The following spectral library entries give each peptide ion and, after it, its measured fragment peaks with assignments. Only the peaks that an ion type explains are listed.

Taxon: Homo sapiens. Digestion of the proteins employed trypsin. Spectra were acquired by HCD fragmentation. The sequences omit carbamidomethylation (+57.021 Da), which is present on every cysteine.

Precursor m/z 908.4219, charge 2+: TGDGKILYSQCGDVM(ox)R
159.076 10 b2
175.119 21 y1
258.157 5 y2-CH4SO
274.103 20 b3
299.209 8 internal GKI
301.151 12 internal DGK
313.116 8 b4-H2O
322.155 7 y2
331.125 27 b4
357.225 27 y3-CH4SO
358.175 7 internal GDGK
414.237 8 internal DGKI
421.222 23 y3
441.209 30 b5-H2O
459.219 57 b5
544.309 21 a6
554.292 52 b6-H2O
572.303 100 b6
593.277 7 y5
685.387 36 b7
689.314 17 b13-H2O^2
817.363 12 y7-CH4SO
1046.518 6 b10-NH3
P(correct): 99%

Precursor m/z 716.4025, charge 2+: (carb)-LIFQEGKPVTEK
101.071 9 immonium Q
120.081 71 immonium F
129.102 98 a1
130.086 22 y1-NH3
147.113 32 y1
157.097 59 b1
169.134 5 internal PV-CO
173.128 7 internal VT-CO
186.124 13 internal GK
197.129 7 internal PV
201.123 11 internal VT
233.165 13 internal IF-CO
242.187 5 a2
258.109 14 internal QE
258.145 9 y2-H2O
261.160 6 internal IF
270.182 53 b2
276.135 33 internal FQ
276.156 8 y2
297.156 8 internal EGK-H2O
298.177 9 internal PVT
315.167 7 internal EGK
377.204 29 y3
389.218 5 internal IFQ
405.177 12 internal FQE
417.251 6 b3
427.219 11 internal PVTE
555.315 10 y5-H2O
573.325 100 y5
701.419 8 y6
758.442 29 y7
869.474 6 y8-H2O
887.486 35 y8
997.532 6 y9-H2O
998.517 16 y9-NH3
1015.544 12 y9
1162.613 18 y10
P(correct): 99%

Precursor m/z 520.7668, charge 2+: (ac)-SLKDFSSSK
101.107 1 immonium K
102.055 5 a1
120.081 7 immonium F
129.102 100 y1-H2O
130.049 1 b1
130.086 19 y1-NH3
147.112 19 y1
175.071 1 internal SS
216.134 5 y2-H2O
225.123 7 b2-H2O
234.144 13 y2
235.108 5 internal FS
242.185 6 internal LK
244.128 2 internal KD
263.102 3 internal DF
321.175 6 y3
391.193 6 internal KDF
399.702 7 y7^2
408.208 9 y4
456.243 2 y8^2
468.244 2 b4-H2O
486.253 8 b4
511.763 6 precursor-H2O^2
537.266 2 y5-H2O
555.274 15 y5
633.321 1 b5
652.294 4 y6-H2O
670.303 32 y6
780.387 1 y7-H2O
798.399 16 y7
P(correct): 99%

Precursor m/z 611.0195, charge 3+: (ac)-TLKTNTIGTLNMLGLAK
129.103 28 y1-H2O
130.087 15 y1-NH3
147.113 20 y1
187.145 80 internal TI-CO
197.129 21 internal TI-H2O
215.140 44 internal TI
216.098 12 internal TN
218.151 26 y2
228.135 12 internal LN
254.150 13 internal TIG-H2O
272.160 19 internal TIG
284.199 12 internal LGL
331.232 8 y3
342.192 6 b6-H2O^2
351.198 15 b6^2
385.245 33 b3
386.205 11 internal NTIG
388.256 40 y4
501.345 30 y5
582.324 7 b5-H2O
600.335 15 b5
632.383 21 y6
683.376 47 b6-H2O
684.364 24 b6-NH3
701.386 56 b6
729.393 6 y7-NH3
746.426 75 y7
853.472 16 b8-H2O
859.512 21 y8
960.552 7 y9
999.568 26 y10-H2O
1017.579 100 y10
P(correct): 95%